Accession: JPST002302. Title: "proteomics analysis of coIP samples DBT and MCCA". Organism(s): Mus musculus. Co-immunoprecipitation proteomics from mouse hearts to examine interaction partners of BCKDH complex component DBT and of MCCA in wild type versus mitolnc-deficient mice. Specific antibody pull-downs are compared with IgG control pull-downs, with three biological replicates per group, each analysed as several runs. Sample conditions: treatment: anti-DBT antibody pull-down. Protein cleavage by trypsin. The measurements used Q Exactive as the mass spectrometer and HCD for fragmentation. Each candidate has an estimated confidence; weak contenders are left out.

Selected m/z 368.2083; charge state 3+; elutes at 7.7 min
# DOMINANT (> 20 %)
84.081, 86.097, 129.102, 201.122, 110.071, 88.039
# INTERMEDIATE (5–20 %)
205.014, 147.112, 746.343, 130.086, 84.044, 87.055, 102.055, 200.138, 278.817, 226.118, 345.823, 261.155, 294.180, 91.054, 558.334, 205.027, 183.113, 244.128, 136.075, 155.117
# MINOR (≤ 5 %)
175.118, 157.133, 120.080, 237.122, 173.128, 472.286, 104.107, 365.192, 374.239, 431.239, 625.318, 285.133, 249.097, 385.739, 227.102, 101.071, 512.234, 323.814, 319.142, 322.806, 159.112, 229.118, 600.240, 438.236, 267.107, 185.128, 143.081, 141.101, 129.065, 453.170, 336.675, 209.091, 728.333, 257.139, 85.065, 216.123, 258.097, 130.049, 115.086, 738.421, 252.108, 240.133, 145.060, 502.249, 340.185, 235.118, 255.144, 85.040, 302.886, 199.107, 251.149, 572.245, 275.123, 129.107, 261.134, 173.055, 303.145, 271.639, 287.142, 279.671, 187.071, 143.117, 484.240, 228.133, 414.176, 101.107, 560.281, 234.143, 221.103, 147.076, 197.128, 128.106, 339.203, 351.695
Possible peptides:
  NLHHNLLNK (prob. 99%)
Modified residues: none
Chemical formula: C48H79N17O13
Error: -1.1 ppm
Cleavages seen: 6 of 8
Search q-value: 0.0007
Protein: ATP-binding cassette sub-family C member 9 (Abcc9, P70170)
Protein positions: 1064-1072
Species: Mus musculus
Precursor neutral mass: 1101.603 Da
Fragment annotation: y1 147.11 | y2 261.16 | y3 374.24 | y6 738.42 | b2 228.13 | b3 365.19 | b4 502.25 | y1-H2O 129.10 | y1-NH3 130.09 | y2-NH3 244.13 | b4-H2O 484.24 | a1 87.06 | a2 200.14 | imm(K-NH3) 84.08 | imm(L/I) 86.10 | imm(K) 101.11 | imm(H) 110.07